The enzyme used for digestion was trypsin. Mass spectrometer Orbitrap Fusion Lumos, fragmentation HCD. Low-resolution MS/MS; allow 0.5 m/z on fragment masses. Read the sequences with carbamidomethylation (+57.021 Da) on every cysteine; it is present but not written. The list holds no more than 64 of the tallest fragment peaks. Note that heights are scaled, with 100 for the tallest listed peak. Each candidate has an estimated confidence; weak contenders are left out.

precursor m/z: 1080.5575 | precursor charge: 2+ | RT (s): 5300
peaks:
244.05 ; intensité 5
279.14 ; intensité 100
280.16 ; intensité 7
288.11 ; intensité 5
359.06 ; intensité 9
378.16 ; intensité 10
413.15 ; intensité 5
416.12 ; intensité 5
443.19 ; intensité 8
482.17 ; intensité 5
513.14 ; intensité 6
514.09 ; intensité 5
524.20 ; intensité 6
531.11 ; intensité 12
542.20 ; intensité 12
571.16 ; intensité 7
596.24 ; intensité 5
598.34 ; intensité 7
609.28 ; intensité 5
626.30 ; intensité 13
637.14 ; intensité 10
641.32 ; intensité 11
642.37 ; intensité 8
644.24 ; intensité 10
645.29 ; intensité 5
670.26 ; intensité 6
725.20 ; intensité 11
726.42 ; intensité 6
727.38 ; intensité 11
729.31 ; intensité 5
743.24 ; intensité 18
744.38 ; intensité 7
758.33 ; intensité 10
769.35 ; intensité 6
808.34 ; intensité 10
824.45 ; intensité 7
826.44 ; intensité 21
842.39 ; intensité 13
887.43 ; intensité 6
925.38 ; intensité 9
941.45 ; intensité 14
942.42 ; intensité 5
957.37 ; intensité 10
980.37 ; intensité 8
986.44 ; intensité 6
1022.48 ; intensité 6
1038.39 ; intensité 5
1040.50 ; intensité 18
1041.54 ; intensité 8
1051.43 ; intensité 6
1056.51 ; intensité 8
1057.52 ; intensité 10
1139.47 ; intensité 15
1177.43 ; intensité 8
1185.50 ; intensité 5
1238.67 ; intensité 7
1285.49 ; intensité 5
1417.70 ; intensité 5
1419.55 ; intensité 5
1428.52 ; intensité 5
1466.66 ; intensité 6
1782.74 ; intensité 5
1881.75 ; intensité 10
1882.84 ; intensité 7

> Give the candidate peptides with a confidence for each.
  TADQDLVVDVGKPLTMVVPY | good, 90%

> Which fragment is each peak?
279.14	y2
288.11	b3
378.16	y3
416.12	b4
513.14	b5-H2O
531.11	b5
626.30	b6-H2O
644.24	b6
645.29	b6+i
725.20	b7-H2O
743.24	b7
744.38	b7+i
824.45	b8-H2O
842.39	b8
941.45	b18²⁺
957.37	b9
1038.39	b10-H2O
1056.51	b10
1417.70	y13
1782.74	b17

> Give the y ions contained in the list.
y2, y3 and y13.

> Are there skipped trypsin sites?
None were missed.